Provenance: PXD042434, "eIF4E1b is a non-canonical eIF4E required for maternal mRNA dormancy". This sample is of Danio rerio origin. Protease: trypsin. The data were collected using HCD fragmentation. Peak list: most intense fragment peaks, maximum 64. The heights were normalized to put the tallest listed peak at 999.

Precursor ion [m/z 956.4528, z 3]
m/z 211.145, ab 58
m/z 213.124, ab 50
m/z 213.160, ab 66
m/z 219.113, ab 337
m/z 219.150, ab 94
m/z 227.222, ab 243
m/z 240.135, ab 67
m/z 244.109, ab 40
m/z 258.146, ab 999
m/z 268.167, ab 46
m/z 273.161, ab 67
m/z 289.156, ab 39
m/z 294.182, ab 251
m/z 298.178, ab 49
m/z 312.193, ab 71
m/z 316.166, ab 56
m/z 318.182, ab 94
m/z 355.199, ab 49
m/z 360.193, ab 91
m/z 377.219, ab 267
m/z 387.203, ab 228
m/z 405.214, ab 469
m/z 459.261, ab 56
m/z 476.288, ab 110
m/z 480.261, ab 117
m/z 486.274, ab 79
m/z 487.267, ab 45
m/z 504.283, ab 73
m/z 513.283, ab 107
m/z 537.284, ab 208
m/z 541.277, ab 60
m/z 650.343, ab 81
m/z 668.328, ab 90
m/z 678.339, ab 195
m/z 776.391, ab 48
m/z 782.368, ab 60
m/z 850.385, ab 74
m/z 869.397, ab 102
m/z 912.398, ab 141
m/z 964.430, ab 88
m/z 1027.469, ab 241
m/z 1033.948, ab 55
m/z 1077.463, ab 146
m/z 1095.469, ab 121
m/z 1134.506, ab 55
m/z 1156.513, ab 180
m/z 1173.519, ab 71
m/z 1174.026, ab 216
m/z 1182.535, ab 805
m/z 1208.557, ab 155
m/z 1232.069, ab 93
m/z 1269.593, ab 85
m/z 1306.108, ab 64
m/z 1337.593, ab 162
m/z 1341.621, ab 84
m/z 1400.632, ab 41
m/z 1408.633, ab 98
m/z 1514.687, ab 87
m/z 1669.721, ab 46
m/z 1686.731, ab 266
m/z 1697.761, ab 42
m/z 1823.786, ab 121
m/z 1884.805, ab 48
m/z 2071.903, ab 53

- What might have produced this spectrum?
  SVAFVPISGWHGDNMLEASSNMGWFK (prob. 99%)

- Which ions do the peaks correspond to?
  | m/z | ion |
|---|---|
| 211.145 | internal PI |
| 219.113 | internal AF |
| 240.135 | b3-18 |
| 244.109 | internal GW |
| 258.146 | b3 |
| 294.182 | y2 |
| 298.178 | internal PIS |
| 318.182 | internal VAF |
| 355.199 | internal PISG |
| 377.219 | a4 |
| 387.203 | b4-18 |
| 405.214 | b4 |
| 476.288 | a5 |
| 480.261 | y3 |
| 486.274 | b5-18 |
| 504.283 | b5 |
| 537.284 | y4 |
| 541.277 | internal PISGW |
| 668.328 | y5 |
| 678.339 | internal PISGWH |
| 782.368 | y6 |
| 869.397 | y7 |
| 912.398 | y16^2 |
| 1027.469 | y9 |
| 1033.948 | y18^2 |
| 1077.463 | y19^2 |
| 1156.513 | y10 |
| 1173.519 | y21-18^2 |
| 1174.026 | y21-17^2 |
| 1182.535 | y21^2 |
| 1232.069 | y22^2 |
| 1269.593 | y11 |
| 1400.632 | y12 |
| 1514.687 | y13 |
| 1686.731 | y15 |
| 1823.786 | y16 |

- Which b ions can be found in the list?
  b3, b4 and b5.

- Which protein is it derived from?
  Elongation factor 1-alpha (eef1a, Q92005), residues 187 to 212.